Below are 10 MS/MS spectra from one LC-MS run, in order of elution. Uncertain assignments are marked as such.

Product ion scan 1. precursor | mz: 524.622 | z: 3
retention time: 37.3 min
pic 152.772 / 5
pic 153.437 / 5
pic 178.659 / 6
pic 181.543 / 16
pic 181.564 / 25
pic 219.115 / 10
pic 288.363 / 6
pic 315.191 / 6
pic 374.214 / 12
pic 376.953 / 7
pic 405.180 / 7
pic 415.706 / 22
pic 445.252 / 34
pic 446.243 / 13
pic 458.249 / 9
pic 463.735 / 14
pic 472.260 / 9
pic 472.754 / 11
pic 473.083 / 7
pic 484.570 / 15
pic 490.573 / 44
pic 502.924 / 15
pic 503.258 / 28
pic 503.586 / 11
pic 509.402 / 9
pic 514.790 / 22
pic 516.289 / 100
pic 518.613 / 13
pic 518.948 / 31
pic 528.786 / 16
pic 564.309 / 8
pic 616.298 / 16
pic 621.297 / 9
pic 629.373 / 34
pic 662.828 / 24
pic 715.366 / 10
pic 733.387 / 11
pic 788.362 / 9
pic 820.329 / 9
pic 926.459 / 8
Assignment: (cam)-NTKKEGDLLAAQAR, 0.10; alternatively NTKK(cam)EGDLLAAQAR, 0.10; alternatively NTK(cam)KEGDLLAAQAR, 0.10; alternatively NTKKE(cam)GDLLAAQAR, 0.05
Too few site-determining ions to place the modification firmly.
Labelled peaks (first sequence):
- y6^2, 315.191
- y3, 374.214
- b7^2, 415.706
- y4, 445.252
- b8-17^2, 463.735
- y5, 516.289
- prec-18^3, 518.613
- prec-17^3, 518.948
- b9^2, 528.786
- b10^2, 564.309
- y6, 629.373
- b6, 715.366
- b8-17, 926.459

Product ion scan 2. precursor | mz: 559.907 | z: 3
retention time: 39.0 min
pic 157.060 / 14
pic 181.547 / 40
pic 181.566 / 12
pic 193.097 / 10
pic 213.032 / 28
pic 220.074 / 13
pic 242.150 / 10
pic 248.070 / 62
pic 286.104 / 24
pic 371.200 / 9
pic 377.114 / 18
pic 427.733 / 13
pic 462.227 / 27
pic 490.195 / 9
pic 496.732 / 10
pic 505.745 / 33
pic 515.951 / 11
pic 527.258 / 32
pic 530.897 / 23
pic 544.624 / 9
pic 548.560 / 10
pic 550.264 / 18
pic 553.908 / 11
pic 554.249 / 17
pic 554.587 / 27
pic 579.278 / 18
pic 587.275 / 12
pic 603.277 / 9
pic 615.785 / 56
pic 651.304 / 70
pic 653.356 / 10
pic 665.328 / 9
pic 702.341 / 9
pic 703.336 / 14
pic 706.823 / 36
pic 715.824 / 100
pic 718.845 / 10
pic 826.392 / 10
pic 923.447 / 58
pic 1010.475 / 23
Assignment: SC(cam)EAGYSPSYK(cam)EDK, 0.35; alternatively SC(cam)EAGYSPSYKE(cam)DK, 0.20; alternatively SC(cam)EAGYSPSYKED(cam)K, 0.15
Too few site-determining ions to place the modification firmly.
Labelled peaks (first sequence):
- a2, 220.074
- b2, 248.070
- b3, 377.114
- y7^2, 462.227
- y8-18^2, 496.732
- y8^2, 505.745
- y13^3, 530.897
- prec-18^3, 553.908
- y9^2, 587.275
- y10^2, 615.785
- y11^2, 651.304
- y12-18^2, 706.823
- y12^2, 715.824
- y6, 826.392
- y7, 923.447
- y8, 1010.475

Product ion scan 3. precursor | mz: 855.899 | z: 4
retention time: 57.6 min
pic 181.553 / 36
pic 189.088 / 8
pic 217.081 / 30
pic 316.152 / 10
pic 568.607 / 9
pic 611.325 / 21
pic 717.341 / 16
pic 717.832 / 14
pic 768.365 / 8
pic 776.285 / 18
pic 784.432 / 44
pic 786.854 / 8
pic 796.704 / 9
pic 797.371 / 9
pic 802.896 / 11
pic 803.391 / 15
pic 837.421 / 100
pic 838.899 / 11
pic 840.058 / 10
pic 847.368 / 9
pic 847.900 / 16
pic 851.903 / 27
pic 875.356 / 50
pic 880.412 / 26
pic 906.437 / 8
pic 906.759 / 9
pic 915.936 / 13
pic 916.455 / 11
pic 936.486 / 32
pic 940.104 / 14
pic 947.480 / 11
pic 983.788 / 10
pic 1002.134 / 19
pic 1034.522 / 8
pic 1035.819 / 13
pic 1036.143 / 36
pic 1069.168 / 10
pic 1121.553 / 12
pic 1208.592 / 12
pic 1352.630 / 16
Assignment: SEVTGETSLEKN(deam)GQEAGPATPTSTTSHM(ox)LASER, 0.70
Labelled peaks:
- a2, 189.088
- b2, 217.081
- b3, 316.152
- y13^2, 717.341
- b15-18^2, 786.854
- y23^3, 796.704
- y15^2, 803.391
- y16^2, 851.903
- y17^2, 880.412
- y26^3, 906.437
- y18^2, 915.936
- y27^3, 940.104
- y29^3, 1002.134
- y30^3, 1035.819

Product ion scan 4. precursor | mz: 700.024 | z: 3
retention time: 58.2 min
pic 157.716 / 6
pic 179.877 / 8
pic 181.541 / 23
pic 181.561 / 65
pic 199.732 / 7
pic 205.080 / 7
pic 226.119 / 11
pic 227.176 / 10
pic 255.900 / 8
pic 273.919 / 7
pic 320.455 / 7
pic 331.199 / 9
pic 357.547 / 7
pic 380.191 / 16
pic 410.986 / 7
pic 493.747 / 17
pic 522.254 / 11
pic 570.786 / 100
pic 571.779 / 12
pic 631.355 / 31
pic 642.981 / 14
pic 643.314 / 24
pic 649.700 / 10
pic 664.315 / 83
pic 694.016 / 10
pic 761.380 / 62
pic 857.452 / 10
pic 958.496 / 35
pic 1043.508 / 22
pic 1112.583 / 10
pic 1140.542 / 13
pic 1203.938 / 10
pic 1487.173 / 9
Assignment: K(cam)VQFAPETPGPQPSAETTR, 0.25; alternatively (cam)-KVQFAPETPGPQPSAETTR, 0.10
Too few site-determining ions to place the modification firmly.
Labelled peaks (first sequence):
- internal PQ, 226.119
- internal PGPQ, 380.191
- y9^2, 493.747
- y10^2, 522.254
- y11^2, 570.786
- b5, 631.355
- y6, 664.315
- prec-18^3, 694.016
- y7, 761.380
- b7, 857.452
- b8, 958.496
- y10, 1043.508
- b10, 1112.583
- y11, 1140.542

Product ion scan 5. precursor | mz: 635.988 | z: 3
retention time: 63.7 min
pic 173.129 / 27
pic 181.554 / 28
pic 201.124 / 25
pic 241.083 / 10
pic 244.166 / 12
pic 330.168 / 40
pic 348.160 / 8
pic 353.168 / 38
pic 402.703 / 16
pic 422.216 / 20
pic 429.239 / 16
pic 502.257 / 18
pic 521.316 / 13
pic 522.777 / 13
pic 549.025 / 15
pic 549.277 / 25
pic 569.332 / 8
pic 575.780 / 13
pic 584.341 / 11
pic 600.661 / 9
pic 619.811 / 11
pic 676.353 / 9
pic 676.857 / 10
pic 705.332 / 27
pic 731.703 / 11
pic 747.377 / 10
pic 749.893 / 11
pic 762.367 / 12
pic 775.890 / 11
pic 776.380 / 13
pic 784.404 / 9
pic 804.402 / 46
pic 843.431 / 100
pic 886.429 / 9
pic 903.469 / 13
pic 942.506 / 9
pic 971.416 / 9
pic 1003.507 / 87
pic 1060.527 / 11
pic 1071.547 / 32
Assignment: K(cam)GESVM(ox)VVPTLSEEEAK, 0.20; alternatively KGE(cam)SVM(ox)VVPTLSEEEAK, 0.10; alternatively (cam)-KGESVM(ox)VVPTLSEEEAK, 0.05
Too few site-determining ions to place the modification firmly.
Labelled peaks (first sequence):
- y2-17, 201.124
- y3-17, 330.168
- b6^2, 353.168
- b7^2, 402.703
- y9^2, 502.257
- b6, 705.332
- b7, 804.402
- b8, 903.469
- y9, 1003.507

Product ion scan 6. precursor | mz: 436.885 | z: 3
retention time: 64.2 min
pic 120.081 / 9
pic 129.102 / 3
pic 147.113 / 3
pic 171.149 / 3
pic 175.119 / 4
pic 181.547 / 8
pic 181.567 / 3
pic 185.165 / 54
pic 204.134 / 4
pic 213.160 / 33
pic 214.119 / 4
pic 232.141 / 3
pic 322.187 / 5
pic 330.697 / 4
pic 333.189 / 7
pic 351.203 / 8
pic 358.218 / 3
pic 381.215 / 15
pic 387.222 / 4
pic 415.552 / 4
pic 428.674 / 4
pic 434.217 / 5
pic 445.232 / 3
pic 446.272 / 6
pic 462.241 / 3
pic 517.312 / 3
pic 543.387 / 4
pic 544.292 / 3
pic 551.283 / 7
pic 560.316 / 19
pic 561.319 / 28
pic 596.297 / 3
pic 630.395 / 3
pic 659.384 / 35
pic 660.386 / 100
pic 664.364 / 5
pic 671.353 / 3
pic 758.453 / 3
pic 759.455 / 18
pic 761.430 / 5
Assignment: M(ox)VNHFIAEFK(cam), 0.35
Labelled peaks:
- imm. F, 120.081
- y1, 204.134
- y2, 351.203
- prec-64^3, 415.552
- b4-64, 434.217
- y3-18, 462.241
- y4, 551.283
- y5, 664.364

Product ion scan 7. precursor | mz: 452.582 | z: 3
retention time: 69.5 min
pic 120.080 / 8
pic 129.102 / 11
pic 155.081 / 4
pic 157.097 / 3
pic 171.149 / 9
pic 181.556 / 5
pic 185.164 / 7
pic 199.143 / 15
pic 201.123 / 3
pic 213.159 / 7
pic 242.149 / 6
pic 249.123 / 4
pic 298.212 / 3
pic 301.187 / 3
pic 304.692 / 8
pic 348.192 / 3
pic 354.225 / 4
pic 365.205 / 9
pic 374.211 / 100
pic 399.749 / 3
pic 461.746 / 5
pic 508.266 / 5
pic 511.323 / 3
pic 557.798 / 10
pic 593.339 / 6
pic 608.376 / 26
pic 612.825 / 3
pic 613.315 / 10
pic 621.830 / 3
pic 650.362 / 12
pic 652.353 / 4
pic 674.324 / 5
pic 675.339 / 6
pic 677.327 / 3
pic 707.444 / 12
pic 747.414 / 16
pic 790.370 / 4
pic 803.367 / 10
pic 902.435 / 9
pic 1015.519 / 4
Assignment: IQVLVEADH(cam)FK, 0.50; alternatively IQVLVEAD(cam)HFK, 0.20
Too few site-determining ions to place the modification firmly.
Labelled peaks (first sequence):
- imm. F, 120.080
- y1-18, 129.102
- b2, 242.149
- y8^2, 508.266
- y9^2, 557.798
- y10-18^2, 612.825
- y10-17^2, 613.315
- y10^2, 621.830
- y5, 674.324
- y6, 803.367
- y7, 902.435
- y8, 1015.519

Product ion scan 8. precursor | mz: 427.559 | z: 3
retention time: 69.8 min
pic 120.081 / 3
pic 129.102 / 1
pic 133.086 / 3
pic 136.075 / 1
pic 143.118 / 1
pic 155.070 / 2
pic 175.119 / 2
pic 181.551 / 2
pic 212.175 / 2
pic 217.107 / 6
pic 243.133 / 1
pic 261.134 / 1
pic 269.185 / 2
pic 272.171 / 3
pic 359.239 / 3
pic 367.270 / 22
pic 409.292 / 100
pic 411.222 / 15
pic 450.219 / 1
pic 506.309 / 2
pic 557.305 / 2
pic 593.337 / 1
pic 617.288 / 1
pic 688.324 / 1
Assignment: KPFEDASFALR, 0.90
Chemical formula: C59H89N15O17
Bonds covered: 5 of 10
Labelled peaks:
- imm. F, 120.081
- y1, 175.119
- y3, 359.239
- y4, 506.309
- y5, 593.337
- b5, 617.288
- b6, 688.324

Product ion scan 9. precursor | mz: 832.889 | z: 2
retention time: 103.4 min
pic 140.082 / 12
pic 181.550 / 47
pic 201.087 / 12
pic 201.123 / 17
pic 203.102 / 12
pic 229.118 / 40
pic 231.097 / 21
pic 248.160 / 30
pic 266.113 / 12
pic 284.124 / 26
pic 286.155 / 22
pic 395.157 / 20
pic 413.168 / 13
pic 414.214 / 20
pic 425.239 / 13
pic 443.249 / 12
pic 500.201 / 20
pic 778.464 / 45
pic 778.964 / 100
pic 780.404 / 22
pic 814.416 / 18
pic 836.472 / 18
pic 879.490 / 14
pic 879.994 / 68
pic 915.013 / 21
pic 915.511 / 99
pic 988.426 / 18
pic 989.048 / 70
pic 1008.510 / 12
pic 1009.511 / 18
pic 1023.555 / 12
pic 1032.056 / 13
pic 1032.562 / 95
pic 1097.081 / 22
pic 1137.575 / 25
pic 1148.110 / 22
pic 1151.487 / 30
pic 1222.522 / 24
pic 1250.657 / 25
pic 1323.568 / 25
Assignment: DLLTAYYDVDYE(cam)K, 0.15; alternatively DLLTAYYDVD(cam)YEK, 0.10; alternatively DLLTAYYD(cam)VDYEK, 0.10
Too few site-determining ions to place the modification firmly.
Labelled peaks (first sequence):
- a2, 201.123
- b2, 229.118
- b4-18, 425.239
- b4, 443.249
- y7, 988.426
- y8, 1151.487
- y9, 1222.522
- y10, 1323.568

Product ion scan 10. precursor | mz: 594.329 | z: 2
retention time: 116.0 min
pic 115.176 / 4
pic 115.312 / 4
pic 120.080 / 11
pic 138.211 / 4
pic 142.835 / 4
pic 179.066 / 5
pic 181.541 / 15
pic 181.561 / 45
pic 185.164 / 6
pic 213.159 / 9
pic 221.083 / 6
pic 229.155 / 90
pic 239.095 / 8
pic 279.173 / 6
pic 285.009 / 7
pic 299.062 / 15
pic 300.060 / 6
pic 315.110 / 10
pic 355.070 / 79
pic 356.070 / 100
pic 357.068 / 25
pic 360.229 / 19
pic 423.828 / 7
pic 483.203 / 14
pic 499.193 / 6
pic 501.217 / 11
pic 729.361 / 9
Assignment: IVFVPGC(cam)SVPL, 0.75
Labelled peaks:
- imm. F, 120.080
- a2, 185.164
- b2, 213.159
- y2, 229.155
- internal PGC(cam), 315.110
- b3, 360.229
- y7, 729.361

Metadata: In terms of species, the sample is from Mus musculus. Conditions of this sample: strain: immortalized bone-marrow-derived macrophages (iBMDM); material: cells; genotype: wild type; treatment: Pam3CSK4 priming then transfected Kdo2-lipid A (double stimulation); time: 6 h priming then 24 h transfection. Protease for the digest: trypsin. Data were collected with HCD fragmentation on LTQ Orbitrap Elite.